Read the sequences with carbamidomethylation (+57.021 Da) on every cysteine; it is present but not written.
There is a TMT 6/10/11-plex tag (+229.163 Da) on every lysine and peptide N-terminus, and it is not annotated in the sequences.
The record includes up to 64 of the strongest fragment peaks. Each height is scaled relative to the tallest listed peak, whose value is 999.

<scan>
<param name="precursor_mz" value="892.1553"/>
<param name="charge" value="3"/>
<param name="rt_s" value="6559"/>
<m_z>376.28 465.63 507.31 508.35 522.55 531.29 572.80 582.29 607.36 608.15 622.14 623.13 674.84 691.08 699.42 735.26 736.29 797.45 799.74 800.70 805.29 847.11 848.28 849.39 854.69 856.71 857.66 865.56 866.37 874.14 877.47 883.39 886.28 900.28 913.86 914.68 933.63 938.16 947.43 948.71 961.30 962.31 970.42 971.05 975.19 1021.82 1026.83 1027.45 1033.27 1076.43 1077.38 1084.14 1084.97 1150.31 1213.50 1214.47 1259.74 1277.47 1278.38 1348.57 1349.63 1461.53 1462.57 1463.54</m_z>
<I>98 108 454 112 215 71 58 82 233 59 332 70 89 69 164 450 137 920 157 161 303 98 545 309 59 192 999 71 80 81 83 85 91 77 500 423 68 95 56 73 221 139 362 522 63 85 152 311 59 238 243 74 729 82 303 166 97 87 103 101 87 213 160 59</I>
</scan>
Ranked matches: {"FENVQTLTDAIHDIIIDMK": "99%"}
Molecular formula: C114[13C]8H198N26[15N]2O36S; Intensity explained: 60%; Backbone bonds with an ion: 12 of 18; Protein: Phosphatidylinositide phosphatase SAC2 (Inpp5f, Q8CDA1); Position in protein: 419-437; Residues whose order the peaks leave open: F1-E2, N3-L7, T8-D9
Ions assigned: y2 507.31, y3 622.14, y4 735.26, y5 848.28, y7 1076.43, y8 1213.50, y8^2 607.36, y10^2 699.42, y17^2 1084.97, b7^2 531.29, b9 1277.47, b10 1348.57, b10^2 674.84, b11 1461.53, b12^2 799.74, b13^2 857.66, b14^2 913.86, b15^2 970.42, b16^2 1027.45, b18^2 1150.31, y6 or b15-H2O^2 961.30, precursor-H2O^3 886.28, y2 iso1 508.35, y3 iso1 623.13, y4 iso1 736.29, y5 iso1 849.39, y8 iso1 1214.47, b10 iso1 1349.63, b11 iso1 1462.57

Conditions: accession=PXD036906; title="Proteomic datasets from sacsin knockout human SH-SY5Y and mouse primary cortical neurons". Sample from Mus musculus. Digestion of the proteins employed trypsin. Method used for fragmentation: CID. Fragment tolerance: 0.5 m/z.